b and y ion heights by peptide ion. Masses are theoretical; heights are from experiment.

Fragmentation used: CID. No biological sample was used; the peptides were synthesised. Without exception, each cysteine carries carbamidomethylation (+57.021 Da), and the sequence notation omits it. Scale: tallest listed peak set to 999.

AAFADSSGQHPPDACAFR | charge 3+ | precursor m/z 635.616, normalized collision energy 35
290.15 : 125 [b3]
361.19 : 83 [b4]
467.22 : 83 [y8(2+)]
476.21 : 83 [b5]
535.75 : 125 [y9(2+)]
553.26 : 42 [y4]
563.25 : 97 [b6]
583.76 : 28 [b12(2+)]
599.77 : 69 [y10(2+)]
624.29 : 55 [y5]
628.29 : 250 [y11(2+)]
650.28 : 180 [b7]
671.80 : 263 [y12(2+)]
707.30 : 14 [b8]
715.32 : 402 [y13(2+)]
772.83 : 999 [y14(2+)]
808.35 : 860 [y15(2+)]
835.36 : 42 [b9]
836.37 : 28 [y7]
881.88 : 624 [y16(2+)]
933.42 : 28 [y8]
972.42 : 14 [b10]

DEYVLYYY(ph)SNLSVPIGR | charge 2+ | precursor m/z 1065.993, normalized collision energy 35
345.22 : 10 [y3]
442.28 : 999 [y4]
507.21 : 20 [b4]
541.35 : 140 [y5]
593.29 : 10 [y10(2+)]
620.29 : 70 [b5]
628.38 : 290 [y6]
674.82 : 20 [y11(2+)]
741.46 : 110 [y7]
756.35 : 50 [y12(2+)]
783.36 : 90 [b6]
812.89 : 20 [y13(2+)]
855.50 : 100 [y8]
862.43 : 20 [y14(2+)]
942.54 : 140 [y9]
943.96 : 120 [y15(2+)]
946.42 : 90 [b7]
1008.48 : 80 [y16(2+)]
1185.57 : 200 [y10]
1189.45 : 110 [b8]
1276.48 : 30 [b9]
1348.63 : 170 [y11]
1390.52 : 80 [b10]
1503.61 : 290 [b11]
1511.69 : 130 [y12]
1590.64 : 70 [b12]
1624.78 : 30 [y13]
1689.71 : 589 [b13]
1899.85 : 20 [b15]
1956.87 : 10 [b16]

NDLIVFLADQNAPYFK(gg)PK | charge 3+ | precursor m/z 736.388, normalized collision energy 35
230.08 : 60 [b2]
244.17 : 40 [y2]
343.16 : 519 [b3]
447.25 : 120 [y6(2+)]
456.25 : 280 [b4]
482.77 : 30 [y7(2+)]
486.30 : 50 [y3]
539.79 : 30 [y8(2+)]
555.31 : 120 [b5]
603.82 : 40 [y9(2+)]
633.37 : 30 [y4]
661.33 : 210 [y10(2+)]
696.85 : 330 [y11(2+)]
702.38 : 60 [b6]
753.39 : 150 [y12(2+)]
796.44 : 10 [y5]
815.47 : 50 [b7]
826.93 : 410 [y13(2+)]
876.46 : 999 [y14(2+)]
886.50 : 30 [b8]
893.49 : 180 [y6]
933.00 : 460 [y15(2+)]
964.53 : 20 [y7]
982.50 : 40 [b16(2+)]
989.54 : 619 [y16(2+)]
1001.53 : 10 [b9]
1047.06 : 50 [y17(2+)]
1078.57 : 20 [y8]
1206.63 : 10 [y9]
1314.67 : 20 [b12]

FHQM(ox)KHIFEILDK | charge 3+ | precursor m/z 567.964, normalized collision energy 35
244.66 : 307 [y4(2+)]
262.14 : 154 [y2]
285.13 : 819 [b2]
344.67 : 77 [b5(2+)]
375.22 : 102 [y3]
382.71 : 51 [y6(2+)]
413.19 : 230 [b3]
439.26 : 102 [y7(2+)]
469.74 : 410 [b7(2+)]
488.31 : 282 [y4]
507.78 : 538 [y8(2+)]
543.27 : 256 [b8(2+)]
607.79 : 205 [b9(2+)]
617.35 : 205 [y5]
645.35 : 205 [y10(2+)]
664.33 : 384 [b10(2+)]
688.32 : 282 [b5]
709.38 : 435 [y11(2+)]
720.88 : 384 [b11(2+)]
764.42 : 947 [y6]
778.39 : 999 [b12(2+)]
825.38 : 26 [b6]
877.50 : 410 [y7]
938.47 : 26 [b7]
1014.56 : 102 [y8]

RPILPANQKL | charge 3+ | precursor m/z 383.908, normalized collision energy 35
132.10 : 20 [y1]
240.67 : 80 [b4(2+)]
251.65 : 30 [y4(2+)]
254.16 : 60 [b2]
289.19 : 190 [b5(2+)]
324.71 : 110 [b6(2+)]
335.70 : 999 [y6(2+)]
367.25 : 230 [b3]
392.24 : 10 [y7(2+)]
448.78 : 40 [y8(2+)]
480.33 : 539 [b4]
502.30 : 180 [y4]
509.81 : 80 [b9(2+)]
573.34 : 50 [y5]
648.42 : 20 [b6]
670.39 : 220 [y6]

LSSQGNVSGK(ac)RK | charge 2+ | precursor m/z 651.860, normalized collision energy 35
201.12 : 30 [b2]
303.21 : 80 [y2]
358.72 : 10 [y6(2+)]
416.21 : 30 [b4]
444.26 : 80 [y8(2+)]
473.32 : 60 [y3]
500.76 : 40 [b10(2+)]
508.29 : 140 [y9(2+)]
530.34 : 270 [y4]
551.80 : 999 [y10(2+)]
578.81 : 50 [b11(2+)]
587.28 : 110 [b6]
595.32 : 629 [y11(2+)]
617.37 : 769 [y5]
686.35 : 60 [b7]
716.44 : 240 [y6]
773.38 : 20 [b8]
830.40 : 180 [b9]
887.51 : 509 [y8]
1000.51 : 30 [b10]
1015.56 : 80 [y9]
1102.60 : 80 [y10]
1156.61 : 90 [b11]
1189.63 : 10 [y11]

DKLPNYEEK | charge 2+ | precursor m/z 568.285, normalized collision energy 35
227.64 : 20 [b4(2+)]
244.13 : 120 [b2]
276.16 : 40 [y2]
357.21 : 240 [b3]
446.72 : 10 [y7(2+)]
510.77 : 190 [y8(2+)]
682.30 : 20 [y5]
779.36 : 999 [y6]
860.41 : 60 [b7]
892.44 : 350 [y7]
989.46 : 20 [b8]

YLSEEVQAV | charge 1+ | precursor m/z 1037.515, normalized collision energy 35
416.25 : 20 [y4]
493.23 : 20 [b4]
545.29 : 20 [y5]
622.27 : 90 [b5]
674.34 : 20 [y6]
721.34 : 310 [b6]
761.37 : 50 [y7]
849.40 : 400 [b7]
874.45 : 20 [y8]
920.44 : 999 [b8]

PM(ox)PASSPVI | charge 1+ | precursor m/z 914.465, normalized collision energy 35
328.22 : 50 [y3]
413.19 : 150 [b4]
415.26 : 30 [y4]
500.22 : 80 [b5]
502.29 : 10 [y5]
587.25 : 250 [b6]
670.38 : 999 [y7]
684.30 : 20 [b7]
783.37 : 230 [b8]
817.41 : 20 [y8]

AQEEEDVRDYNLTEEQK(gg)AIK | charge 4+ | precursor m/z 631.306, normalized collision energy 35
200.10 : 20 [b2]
530.79 : 20 [y8(2+)]
573.37 : 30 [y4]
574.63 : 20 [y13(3+)]
587.23 : 30 [b5]
607.65 : 410 [y14(3+)]
618.26 : 10 [b10(2+)]
675.28 : 170 [b11(2+)]
689.01 : 30 [y16(3+)]
701.43 : 20 [y5]
702.26 : 50 [b6]
725.88 : 20 [y11(2+)]
731.83 : 80 [b12(2+)]
755.01 : 10 [b18(3+)]
775.04 : 999 [y18(3+)]
782.35 : 10 [b13(2+)]
783.39 : 10 [y12(2+)]
830.47 : 20 [y6]
959.52 : 20 [y7]
1060.56 : 10 [y8]

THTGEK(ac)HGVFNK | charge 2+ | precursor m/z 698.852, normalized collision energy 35
239.11 : 390 [b2]
261.16 : 120 [y2]
340.16 : 150 [b3]
397.18 : 20 [b4]
408.22 : 290 [y3]
436.24 : 20 [y7(2+)]
495.24 : 90 [b9(2+)]
500.76 : 10 [y8(2+)]
507.29 : 70 [y4]
526.23 : 160 [b5]
529.27 : 40 [y9(2+)]
564.31 : 340 [y5]
568.78 : 240 [b10(2+)]
579.80 : 390 [y10(2+)]
625.80 : 619 [b11(2+)]
648.33 : 200 [y11(2+)]
833.39 : 330 [b7]
871.48 : 270 [y7]
890.41 : 90 [b8]
989.48 : 480 [b9]
1000.52 : 80 [y8]
1057.54 : 639 [y9]
1136.55 : 300 [b10]
1158.59 : 999 [y10]
1250.59 : 70 [b11]

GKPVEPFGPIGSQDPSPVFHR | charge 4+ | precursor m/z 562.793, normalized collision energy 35
186.12 : 50 [b2]
279.66 : 10 [y4(2+)]
304.67 : 20 [b6(2+)]
328.19 : 140 [y5(2+)]
361.52 : 10 [y9(3+)]
371.70 : 30 [y6(2+)]
378.21 : 80 [b7(2+)]
382.24 : 50 [b4]
406.72 : 180 [b8(2+)]
409.54 : 30 [y11(3+)]
420.23 : 440 [y7(2+)]
447.23 : 30 [y12(3+)]
455.25 : 90 [b9(2+)]
459.25 : 50 [y3]
477.74 : 60 [y8(2+)]
479.58 : 999 [y13(3+)]
498.59 : 559 [y14(3+)]
511.29 : 200 [b5]
511.79 : 340 [b10(2+)]
540.30 : 100 [b11(2+)]
541.77 : 100 [y9(2+)]
547.61 : 100 [y15(3+)]
579.96 : 380 [y16(3+)]
583.81 : 40 [b12(2+)]
585.29 : 180 [y10(2+)]
608.34 : 20 [b6]
613.80 : 889 [y11(2+)]
622.98 : 100 [y17(3+)]
647.84 : 50 [b13(2+)]
655.37 : 130 [y5]
656.00 : 60 [y18(3+)]
670.34 : 190 [y12(2+)]
688.35 : 589 [y19(3+)]
692.02 : 20 [b20(3+)]
705.36 : 250 [b14(2+)]
718.87 : 400 [y13(2+)]
731.05 : 40 [y20(3+)]
742.40 : 20 [y6]
747.38 : 400 [y14(2+)]
755.41 : 250 [b7]
797.40 : 30 [b16(2+)]
812.43 : 260 [b8]
820.91 : 50 [y15(2+)]
839.45 : 50 [y7]
869.44 : 40 [y16(2+)]
895.46 : 20 [b18(2+)]
933.96 : 20 [y17(2+)]

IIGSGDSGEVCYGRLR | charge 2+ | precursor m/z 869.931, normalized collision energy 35
555.28 : 20 [y9(2+)]
598.80 : 999 [y10(2+)]
656.31 : 10 [y11(2+)]
664.39 : 10 [y5]
684.82 : 20 [y12(2+)]
728.34 : 20 [y13(2+)]
756.85 : 70 [y14(2+)]
813.39 : 30 [y15(2+)]
816.37 : 20 [b9]
824.42 : 90 [y6]
923.49 : 50 [y7]
1196.58 : 30 [y10]
1451.66 : 10 [b14]
1564.74 : 30 [b15]

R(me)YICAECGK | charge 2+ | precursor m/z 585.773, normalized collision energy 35
204.13 : 110 [y2]
334.19 : 30 [b2]
339.67 : 20 [b5(2+)]
364.16 : 519 [y3]
404.19 : 20 [b6(2+)]
419.18 : 60 [y7(2+)]
447.27 : 110 [b3]
493.21 : 60 [y4]
564.24 : 90 [y5]
607.30 : 130 [b4]
678.34 : 220 [b5]
724.28 : 100 [y6]
807.38 : 999 [b6]
837.36 : 50 [y7]
967.41 : 320 [b7]
1000.42 : 90 [y8]
1024.43 : 280 [b8]